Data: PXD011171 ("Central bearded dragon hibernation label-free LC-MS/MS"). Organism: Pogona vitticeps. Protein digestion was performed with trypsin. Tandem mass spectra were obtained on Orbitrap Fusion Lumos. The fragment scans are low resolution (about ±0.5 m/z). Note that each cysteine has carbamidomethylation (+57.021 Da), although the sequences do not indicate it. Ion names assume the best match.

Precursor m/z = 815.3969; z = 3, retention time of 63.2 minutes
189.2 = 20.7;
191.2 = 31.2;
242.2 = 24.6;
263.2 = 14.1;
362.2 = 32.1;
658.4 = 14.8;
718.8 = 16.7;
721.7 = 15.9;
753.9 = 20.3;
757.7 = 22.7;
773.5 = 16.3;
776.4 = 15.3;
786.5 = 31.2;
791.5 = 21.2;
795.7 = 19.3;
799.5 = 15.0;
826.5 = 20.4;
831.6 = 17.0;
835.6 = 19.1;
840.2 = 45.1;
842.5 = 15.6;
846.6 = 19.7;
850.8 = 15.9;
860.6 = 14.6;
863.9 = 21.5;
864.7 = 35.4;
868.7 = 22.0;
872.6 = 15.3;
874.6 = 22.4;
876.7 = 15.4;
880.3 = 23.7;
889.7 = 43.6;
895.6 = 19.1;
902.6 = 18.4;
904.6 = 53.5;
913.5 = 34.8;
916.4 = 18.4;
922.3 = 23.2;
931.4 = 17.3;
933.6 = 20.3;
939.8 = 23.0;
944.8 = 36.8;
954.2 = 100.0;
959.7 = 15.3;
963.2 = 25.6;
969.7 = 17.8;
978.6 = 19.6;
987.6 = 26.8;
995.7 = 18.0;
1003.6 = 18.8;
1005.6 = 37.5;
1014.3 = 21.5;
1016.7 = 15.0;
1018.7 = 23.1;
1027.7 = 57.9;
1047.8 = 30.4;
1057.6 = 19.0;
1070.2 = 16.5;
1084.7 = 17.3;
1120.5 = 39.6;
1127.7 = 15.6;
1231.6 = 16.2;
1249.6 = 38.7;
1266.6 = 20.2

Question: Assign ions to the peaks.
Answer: y2 = 191.2; b2 = 263.2; b3 = 362.2; b7 = 791.5; b8 = 904.6; b9 = 1005.6; b10 = 1120.5; b11 = 1249.6; b13^2 = 753.9; b15^2 = 840.2; b16^2 = 889.7; b17^2 = 954.2; b18^2 = 1027.7; b20^2 = 1127.7; b7-H2O = 773.5; b9-H2O = 987.6; b11-H2O = 1231.6; b18-H2O^2 = 1018.7

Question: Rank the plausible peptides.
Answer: M(+15.99)DVTAKELTDEKETAVEFLSTA (very high, 99%)

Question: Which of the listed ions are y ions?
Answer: y2.

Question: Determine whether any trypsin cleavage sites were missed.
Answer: The count is 2, after K6 and K12.

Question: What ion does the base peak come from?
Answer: m/z 954.2 = b17^2; the first 17 residues (MDVTAKELTDEKETAVE), charge 2+.